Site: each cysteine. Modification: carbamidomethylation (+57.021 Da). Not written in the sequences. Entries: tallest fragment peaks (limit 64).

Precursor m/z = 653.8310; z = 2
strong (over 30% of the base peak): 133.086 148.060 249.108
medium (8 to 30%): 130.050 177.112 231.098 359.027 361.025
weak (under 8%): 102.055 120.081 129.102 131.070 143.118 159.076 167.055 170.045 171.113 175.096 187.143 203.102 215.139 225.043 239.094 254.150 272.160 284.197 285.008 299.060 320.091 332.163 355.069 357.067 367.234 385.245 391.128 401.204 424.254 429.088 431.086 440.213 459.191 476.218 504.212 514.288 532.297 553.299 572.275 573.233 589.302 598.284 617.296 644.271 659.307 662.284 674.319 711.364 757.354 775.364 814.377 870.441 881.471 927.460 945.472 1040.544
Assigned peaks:
immonium E	102.06
y1-H2O	130.05
IG-CO internal	143.12
y1	148.06
b2	159.08
IG internal	171.11
TI-CO internal	187.14
TI internal	215.14
y2-H2O	231.10
y2	249.11
b3-H2O	254.15
b3	272.16
ILG internal	284.20
GDM(ox) internal	320.09
M(ox)AI internal	332.16
LGIT internal	385.25
GDM(ox)A internal	391.13
y4-H2O	401.20
y5-H2O	514.29
y5	532.30
b6-H2O	573.23
b7-CH4SO	598.28
b7-H2O	644.27
b7	662.28
b8-CH4SO	711.36
b8-H2O	757.35
b8	775.36
b9-H2O	870.44
b10-CH4SO	881.47
b10-H2O	927.46
b10	945.47
b11-H2O	1040.54
Peptide: GTIGDM(ox)AILGITE
Assignment confidence: 98%
Formula: C55H95N13O21S | Calculated monoisotopic mass: 1305.6486 Da | Mass error: -0.9 ppm | Explained intensity: 64% | Bonds covered: 7 of 12 | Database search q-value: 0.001 | Residues the ladder does not order: G1-T2, G4-A7, L9-G10

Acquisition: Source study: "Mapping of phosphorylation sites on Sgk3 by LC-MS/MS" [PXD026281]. Sample organism: Homo sapiens. The study maps phosphorylation sites on recombinant human Sgk3 kinase purified from two expression hosts, insect Sf9 cells and human HEK 293T cells, to check stimulation loop, turn motif and hydrophobic motif phosphorylation. Each purified protein was digested with GluC and analysed by LC-MS/MS. Sample conditions: strain: HEK 293T cells (expression host); material: purified recombinant Sgk3 protein; extract: GluC digest. Digestion: Glu-C. Acquisition instrument: Q Exactive. The peak lists were processed by MaxQuant, which moves fragments of known charge to their 1+ m/z.